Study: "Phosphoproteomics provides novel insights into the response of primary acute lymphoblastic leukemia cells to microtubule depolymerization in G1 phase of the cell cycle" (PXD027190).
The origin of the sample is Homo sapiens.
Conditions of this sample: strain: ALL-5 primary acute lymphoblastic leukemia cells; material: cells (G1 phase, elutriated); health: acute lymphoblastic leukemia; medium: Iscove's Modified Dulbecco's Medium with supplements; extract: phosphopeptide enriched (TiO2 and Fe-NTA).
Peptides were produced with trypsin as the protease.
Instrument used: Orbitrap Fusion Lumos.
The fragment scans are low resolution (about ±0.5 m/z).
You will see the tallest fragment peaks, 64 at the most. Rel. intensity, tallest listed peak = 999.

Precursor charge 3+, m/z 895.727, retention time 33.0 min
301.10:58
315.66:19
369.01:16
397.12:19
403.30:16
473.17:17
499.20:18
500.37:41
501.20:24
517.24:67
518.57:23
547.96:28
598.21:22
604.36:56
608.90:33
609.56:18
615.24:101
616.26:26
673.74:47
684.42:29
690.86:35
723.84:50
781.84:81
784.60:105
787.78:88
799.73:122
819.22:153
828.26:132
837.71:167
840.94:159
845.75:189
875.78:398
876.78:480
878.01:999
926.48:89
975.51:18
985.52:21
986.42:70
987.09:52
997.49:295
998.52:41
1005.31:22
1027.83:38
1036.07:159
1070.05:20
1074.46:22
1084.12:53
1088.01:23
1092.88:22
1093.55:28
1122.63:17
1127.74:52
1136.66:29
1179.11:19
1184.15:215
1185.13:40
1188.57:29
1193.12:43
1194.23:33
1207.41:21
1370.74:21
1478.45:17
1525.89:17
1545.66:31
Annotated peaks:
| m/z | ion |
|---|---|
| 301.10 | y2 +S[+79.9663]D |
| 615.24 | y5 +NSI |
| 1005.31 | y8 +QYV |
| 926.48 | b6 |
| 997.49 | b7 +A |
| 840.94 | b14++ |
| 1036.07 | b17++ +QYV |
| 1136.66 | b19++ +NS |
| 1193.12 | b20++ +I |
| 403.30 | y4-H3PO4 |
| 517.24 | y5-H3PO4 |
| 598.21 | y5-NH3 |
| 1084.12 | b18-H2O++ |
| 1127.74 | b19-H2O++ |
| 1184.15 | b20-H2O++ |
| 998.52 | b7 isotope |
Call: [+229.1629]-DTYSTEAPLGEGTEQYVNSIS[+79.9663]D
Assignment confidence: 85%
Mods: a TMT 6/10/11-plex tag on the N-terminus and phosphorylation on S21 | Taxon: Homo sapiens | Neutral mass: 2684.159 Da | Stretches of unproven order: D1-E6, P8-E14, Q15-V17, N18-S19, S21-D22